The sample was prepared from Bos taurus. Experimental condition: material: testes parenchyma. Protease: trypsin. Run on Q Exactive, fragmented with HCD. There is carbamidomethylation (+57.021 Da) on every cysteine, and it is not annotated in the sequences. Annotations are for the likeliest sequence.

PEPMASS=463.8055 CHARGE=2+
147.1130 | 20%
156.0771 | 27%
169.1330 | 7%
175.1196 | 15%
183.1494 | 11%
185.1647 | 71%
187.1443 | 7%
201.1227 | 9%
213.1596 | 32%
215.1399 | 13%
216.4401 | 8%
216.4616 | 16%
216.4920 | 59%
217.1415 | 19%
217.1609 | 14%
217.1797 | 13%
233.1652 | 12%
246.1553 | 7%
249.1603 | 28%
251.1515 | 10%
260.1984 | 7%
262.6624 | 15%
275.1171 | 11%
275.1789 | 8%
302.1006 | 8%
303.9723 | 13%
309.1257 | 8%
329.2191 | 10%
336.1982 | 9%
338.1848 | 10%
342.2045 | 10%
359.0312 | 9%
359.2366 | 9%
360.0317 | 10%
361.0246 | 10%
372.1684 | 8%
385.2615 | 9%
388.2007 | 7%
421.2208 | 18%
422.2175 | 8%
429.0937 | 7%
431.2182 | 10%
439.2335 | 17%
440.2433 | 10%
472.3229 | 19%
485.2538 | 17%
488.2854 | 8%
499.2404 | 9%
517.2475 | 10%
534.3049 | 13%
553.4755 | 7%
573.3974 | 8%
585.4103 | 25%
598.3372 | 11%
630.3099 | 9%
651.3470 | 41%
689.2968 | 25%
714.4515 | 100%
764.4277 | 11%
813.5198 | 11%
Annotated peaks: 175.1196 (y1 +R); 246.1553 (y2 +A); 359.2366 (y3 +I); 472.3229 (y4 +L); 585.4103 (y5 +L); 714.4515 (y6 +E); 813.5198 (y7 +V); 213.1596 (b2 +LV); 342.2045 (b3 +E); 185.1647 (a2)
Top candidate: LVELLIAR (tentative); alternatively IVELLLAR (tentative)